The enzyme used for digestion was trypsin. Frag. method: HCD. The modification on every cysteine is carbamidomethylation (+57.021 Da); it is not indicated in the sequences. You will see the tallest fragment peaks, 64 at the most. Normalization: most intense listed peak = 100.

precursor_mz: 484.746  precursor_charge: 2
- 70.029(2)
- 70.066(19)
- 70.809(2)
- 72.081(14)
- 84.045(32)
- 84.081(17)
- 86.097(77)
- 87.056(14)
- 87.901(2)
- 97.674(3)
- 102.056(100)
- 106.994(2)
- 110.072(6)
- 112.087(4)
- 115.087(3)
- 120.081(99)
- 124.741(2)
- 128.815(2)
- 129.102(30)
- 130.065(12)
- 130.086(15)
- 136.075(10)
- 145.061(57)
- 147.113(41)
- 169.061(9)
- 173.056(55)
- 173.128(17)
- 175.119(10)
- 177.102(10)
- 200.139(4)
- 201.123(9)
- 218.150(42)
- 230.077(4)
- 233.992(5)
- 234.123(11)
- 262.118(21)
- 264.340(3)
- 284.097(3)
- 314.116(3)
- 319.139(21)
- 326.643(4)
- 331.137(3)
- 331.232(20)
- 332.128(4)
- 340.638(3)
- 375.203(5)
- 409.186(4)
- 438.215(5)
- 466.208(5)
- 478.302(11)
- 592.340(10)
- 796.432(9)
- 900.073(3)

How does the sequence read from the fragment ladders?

Neutral mass 967.477 Da (precursor m/z 484.746, 2+).

y series read C-terminus first; origin at water plus a proton (19.018):
y1 147.113: +128.095 = K
y2 218.150: +71.037 = A
y3 331.232: +113.082 = L/I
y4 478.302: +147.070 = F
y5 592.340: +114.038 = N
y7 796.432: +204.092 = a gap, perhaps F + G
From the final y ion to the whole peptide (MH+): 172.05 = a gap, perhaps D + G

The b ladder begins at 1.007 (a proton) and is read from the N-terminus:
b 173.056: +172.049 = a gap, perhaps D + G
b 230.077: +57.021 = G

Across the two ladders, b 230.077 to the complement of y 592.340: 147.07 = F

Putting the steps together: {172.049}GFNFLAK. This is not a full sequence. Read L as L or I.

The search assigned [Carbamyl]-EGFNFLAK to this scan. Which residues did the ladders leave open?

Gap 172.049 -> [Carbamyl]-E (172.048)
Whole peptide: calculated 967.476 Da, measured 967.477.

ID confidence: 0.99
Labelled peaks: 147.113 y1, 218.150 y2, 331.232 y3, 478.302 y4, 592.340 y5, 796.432 y7, 173.056 b1, 230.077 b2, 129.102 y1-H2O, 130.086 y1-NH3, 200.139 y2-H2O, 201.123 y2-NH3, 145.061 a1, 234.123 int. FN-CO, 262.118 int. FN, 319.139 int. GFN, 375.203 int. NFL, 409.186 int. FNF, 466.208 int. GFNF, 84.045 E-H2O immonium, 84.081 K-NH3 immonium, 86.097 L/I immonium, 87.056 N immonium, 102.056 E immonium, 120.081 F immonium